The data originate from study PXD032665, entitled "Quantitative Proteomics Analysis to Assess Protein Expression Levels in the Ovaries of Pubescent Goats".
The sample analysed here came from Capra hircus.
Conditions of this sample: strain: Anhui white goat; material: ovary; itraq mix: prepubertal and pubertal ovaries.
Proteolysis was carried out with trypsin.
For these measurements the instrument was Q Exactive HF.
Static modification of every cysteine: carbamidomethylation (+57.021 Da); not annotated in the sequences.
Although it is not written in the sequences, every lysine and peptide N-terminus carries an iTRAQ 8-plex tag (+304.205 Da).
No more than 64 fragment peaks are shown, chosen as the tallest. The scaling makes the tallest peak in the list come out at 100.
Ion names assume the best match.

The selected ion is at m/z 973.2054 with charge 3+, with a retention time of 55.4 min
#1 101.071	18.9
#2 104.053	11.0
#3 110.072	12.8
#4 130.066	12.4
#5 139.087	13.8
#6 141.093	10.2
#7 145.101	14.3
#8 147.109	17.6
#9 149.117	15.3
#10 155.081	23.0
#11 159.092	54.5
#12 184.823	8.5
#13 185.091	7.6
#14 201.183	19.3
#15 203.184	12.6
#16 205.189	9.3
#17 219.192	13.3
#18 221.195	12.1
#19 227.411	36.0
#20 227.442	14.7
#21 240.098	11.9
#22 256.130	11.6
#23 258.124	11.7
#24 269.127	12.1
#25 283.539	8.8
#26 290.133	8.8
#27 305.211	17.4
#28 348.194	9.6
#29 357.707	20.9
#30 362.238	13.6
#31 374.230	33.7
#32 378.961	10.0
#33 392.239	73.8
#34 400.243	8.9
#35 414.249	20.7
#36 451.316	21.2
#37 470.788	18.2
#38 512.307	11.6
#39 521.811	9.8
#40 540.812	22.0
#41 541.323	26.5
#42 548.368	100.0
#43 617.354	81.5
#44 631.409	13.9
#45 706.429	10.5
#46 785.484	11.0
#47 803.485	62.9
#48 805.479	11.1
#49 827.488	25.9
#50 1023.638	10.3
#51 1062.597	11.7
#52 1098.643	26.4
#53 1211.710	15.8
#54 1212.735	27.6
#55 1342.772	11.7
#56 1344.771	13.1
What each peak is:
101.071,Q immonium
104.053,M immonium
155.081,internal PG
159.092,W immonium
256.130,internal TPG
258.124,internal WA
305.211,tag ion
392.239,b(1)
451.316,y(1)
548.368,y(2)
617.354,b(3)
631.409,y(3)-H2O
706.429,y(4)
785.484,y(5)-H2O
803.485,y(5)
827.488,b(5)
1062.597,y(8)
1098.643,b(8)
1211.710,b(9)
1342.772,b(10)
Possible peptides:
1) SPQPLLTGLMWAQQGTTPGTPK	firm
Modifications: only the fixed ones
Chemical formula: C117[13C]14H213N33[15N]2O37S
Intensity explained: 53%
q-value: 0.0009